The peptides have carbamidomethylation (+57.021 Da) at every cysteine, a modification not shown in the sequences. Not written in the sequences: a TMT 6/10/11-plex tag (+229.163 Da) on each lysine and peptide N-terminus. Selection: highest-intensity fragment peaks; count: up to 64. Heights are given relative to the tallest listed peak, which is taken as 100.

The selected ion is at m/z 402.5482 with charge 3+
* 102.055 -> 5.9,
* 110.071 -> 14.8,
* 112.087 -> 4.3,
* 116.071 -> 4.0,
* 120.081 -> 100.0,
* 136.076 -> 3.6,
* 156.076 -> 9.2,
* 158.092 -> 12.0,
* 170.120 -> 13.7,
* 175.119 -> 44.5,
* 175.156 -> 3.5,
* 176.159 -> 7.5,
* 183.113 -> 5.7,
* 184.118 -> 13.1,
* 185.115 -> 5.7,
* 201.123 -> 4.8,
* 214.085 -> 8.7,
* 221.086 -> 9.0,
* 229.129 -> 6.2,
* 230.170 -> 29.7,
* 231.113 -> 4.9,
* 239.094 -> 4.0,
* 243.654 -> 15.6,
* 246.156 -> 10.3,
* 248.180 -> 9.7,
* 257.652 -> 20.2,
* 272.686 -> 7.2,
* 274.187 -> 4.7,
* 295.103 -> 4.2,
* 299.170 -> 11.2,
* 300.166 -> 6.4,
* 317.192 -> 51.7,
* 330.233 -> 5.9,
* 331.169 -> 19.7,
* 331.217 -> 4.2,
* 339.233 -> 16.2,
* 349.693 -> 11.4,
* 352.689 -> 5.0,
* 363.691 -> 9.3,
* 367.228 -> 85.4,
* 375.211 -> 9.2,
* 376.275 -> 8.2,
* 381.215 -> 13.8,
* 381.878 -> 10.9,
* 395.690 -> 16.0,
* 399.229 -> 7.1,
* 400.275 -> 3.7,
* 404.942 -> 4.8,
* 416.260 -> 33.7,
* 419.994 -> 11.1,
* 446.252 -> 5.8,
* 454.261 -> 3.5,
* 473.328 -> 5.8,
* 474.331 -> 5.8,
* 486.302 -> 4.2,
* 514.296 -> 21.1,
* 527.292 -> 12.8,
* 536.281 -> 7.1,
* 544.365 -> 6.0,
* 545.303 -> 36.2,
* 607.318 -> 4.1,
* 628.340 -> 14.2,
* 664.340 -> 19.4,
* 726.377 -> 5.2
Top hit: HFM[Oxidation]EVAAR - 0.99
Mods: oxidation on M3
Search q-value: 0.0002
Neutral mass: 1204.623 Da
Residues the ladder does not order: none
Labelled peaks: y1 175.119, y2 246.156, y3 317.192, y4 416.260, y5 545.303, b1 367.228, b1++ 184.118, b2 514.296, b2++ 257.652, b3++ 331.169, b4++ 395.690, y1-NH3 158.092, y2-NH3 229.129, y3-NH3 300.166, y5-H2O 527.292, y6-CH4SO 628.340, b4-CH4SO 726.377, a1 339.233, a2 486.302, precursor-CH4SO+++ 381.215, Imm-E 102.055, Imm-H 110.071, Imm-R-NH3 112.087, Imm-F 120.081, tag ion 230.170

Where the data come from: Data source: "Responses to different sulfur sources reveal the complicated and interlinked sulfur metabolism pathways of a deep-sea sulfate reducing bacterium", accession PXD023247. Sample: Oceanidesulfovibrio marinus. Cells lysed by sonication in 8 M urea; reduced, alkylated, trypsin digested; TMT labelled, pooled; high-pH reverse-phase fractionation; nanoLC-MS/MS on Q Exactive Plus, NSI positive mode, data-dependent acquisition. Protease for the digest: trypsin. Spectra from Q Exactive Plus, fragmentation method HCD.